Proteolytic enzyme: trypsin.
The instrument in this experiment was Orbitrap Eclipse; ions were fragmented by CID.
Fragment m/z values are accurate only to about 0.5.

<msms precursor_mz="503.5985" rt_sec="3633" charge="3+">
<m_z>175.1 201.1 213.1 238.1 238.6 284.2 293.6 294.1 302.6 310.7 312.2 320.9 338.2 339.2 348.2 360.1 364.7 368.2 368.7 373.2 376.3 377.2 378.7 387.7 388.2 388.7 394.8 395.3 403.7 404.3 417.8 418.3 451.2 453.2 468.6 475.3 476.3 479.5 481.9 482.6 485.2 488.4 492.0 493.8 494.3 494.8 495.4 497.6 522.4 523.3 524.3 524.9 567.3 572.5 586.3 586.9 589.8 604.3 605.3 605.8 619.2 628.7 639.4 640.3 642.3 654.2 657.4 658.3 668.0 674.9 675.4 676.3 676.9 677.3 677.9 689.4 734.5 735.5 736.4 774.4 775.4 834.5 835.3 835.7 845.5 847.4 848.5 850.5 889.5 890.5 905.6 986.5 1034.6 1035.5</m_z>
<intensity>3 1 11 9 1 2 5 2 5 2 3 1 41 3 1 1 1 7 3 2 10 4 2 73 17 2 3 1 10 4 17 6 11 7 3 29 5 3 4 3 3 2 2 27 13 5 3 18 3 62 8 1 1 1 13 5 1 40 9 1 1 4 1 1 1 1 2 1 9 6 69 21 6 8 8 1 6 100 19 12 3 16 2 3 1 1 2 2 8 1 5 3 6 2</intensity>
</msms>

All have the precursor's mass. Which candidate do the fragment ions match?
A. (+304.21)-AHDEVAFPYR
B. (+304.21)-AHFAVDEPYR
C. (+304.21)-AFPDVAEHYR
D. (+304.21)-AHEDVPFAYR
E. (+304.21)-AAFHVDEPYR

C - (+304.21)-AFPDVAEHYR. Counting the matched b and y ions gives 8 for A, 6 for B, 21 for C, 8 for D and 6 for E.

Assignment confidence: confident, 99%
Assignments:
175.1: y1+
238.1: y3++
302.6: y4++
338.2: y2+
376.3: b1+
387.7: y6++
417.8: b5++
475.3: y3+
476.3: y3+ 13C
493.8: y8++
497.6: prec-H2O+++
523.3: b2+
524.3: b2+ 13C
586.3: b8++ or y4-H2O+
604.3: y4+
605.3: y4+ 13C
668.0: b9++
675.4: y5+
676.3: y5+ 13C
735.5: b4+
736.4: b4+ 13C
774.4: y6+
775.4: y6+ 13C
834.5: b5+
835.3: b5+ 13C
889.5: y7+
890.5: y7+ 13C
905.6: b6+
986.5: y8+
1034.6: b7+
1035.5: b7+ 13C